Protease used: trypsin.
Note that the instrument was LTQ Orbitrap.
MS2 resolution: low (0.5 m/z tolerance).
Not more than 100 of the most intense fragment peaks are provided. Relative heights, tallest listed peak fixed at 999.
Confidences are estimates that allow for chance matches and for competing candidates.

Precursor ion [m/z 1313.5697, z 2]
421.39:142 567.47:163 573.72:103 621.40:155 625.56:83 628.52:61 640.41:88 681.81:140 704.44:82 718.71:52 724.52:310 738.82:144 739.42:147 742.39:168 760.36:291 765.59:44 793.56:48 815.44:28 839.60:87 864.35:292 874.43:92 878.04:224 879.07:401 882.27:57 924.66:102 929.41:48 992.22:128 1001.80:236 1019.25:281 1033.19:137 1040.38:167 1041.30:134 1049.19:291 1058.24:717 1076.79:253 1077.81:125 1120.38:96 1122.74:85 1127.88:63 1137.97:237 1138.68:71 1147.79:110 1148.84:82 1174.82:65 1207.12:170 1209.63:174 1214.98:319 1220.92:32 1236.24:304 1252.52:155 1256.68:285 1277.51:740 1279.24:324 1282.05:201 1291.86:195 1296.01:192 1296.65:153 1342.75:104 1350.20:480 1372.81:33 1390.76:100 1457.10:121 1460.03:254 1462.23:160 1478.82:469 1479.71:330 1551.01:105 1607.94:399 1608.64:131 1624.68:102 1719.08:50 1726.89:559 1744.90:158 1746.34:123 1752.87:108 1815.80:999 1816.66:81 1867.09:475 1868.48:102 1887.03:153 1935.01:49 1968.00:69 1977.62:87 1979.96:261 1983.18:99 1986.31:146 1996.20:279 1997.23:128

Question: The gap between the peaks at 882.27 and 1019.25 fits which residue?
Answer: The residue mass of histidine (H) is 137.06, which matches the gap of 136.98.

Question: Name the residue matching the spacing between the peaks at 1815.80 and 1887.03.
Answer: Between the peaks lies a gap of 71.23, matching alanine (A), for which the residue mass is 71.04.

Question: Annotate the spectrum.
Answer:
760.36  y6
874.43  y7
1478.82  y12
1607.94  y13
1744.90  y14
1815.80  y15
1887.03  y16
1058.24  y18²⁺
1137.97  y19²⁺
882.27  b8
1019.25  b9
1277.51  b11
1390.76  b12
1752.87  b15
1867.09  b16
742.39  y6-H2O
793.56  b7-H2O
864.35  b8-H2O
1372.81  b12-H2O
1968.00  a17
1076.79  y9 or b19²⁺
1479.71  y12 iso1
1816.66  y15 iso1

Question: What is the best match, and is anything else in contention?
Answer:
1) FGFC[Carbamidomethyl]PMAAHEEIC[Carbamidomethyl]TTNEGVMYR[Label:13C(6)] (99%)

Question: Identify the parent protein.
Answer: Fibronectin (Fn1, P11276), residues 458 to 479.

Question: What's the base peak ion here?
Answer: The signal at m/z 1815.80 is annotated y15: the last 15 residues (AHEEICTTNEGVMYR), charge 1+.

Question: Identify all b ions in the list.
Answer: b8, b9, b11, b12, b15 and b16.

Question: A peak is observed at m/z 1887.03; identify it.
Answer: m/z 1887.03 is labelled y16, which refers to the last 16 residues (AAHEEICTTNEGVMYR), charge 1+.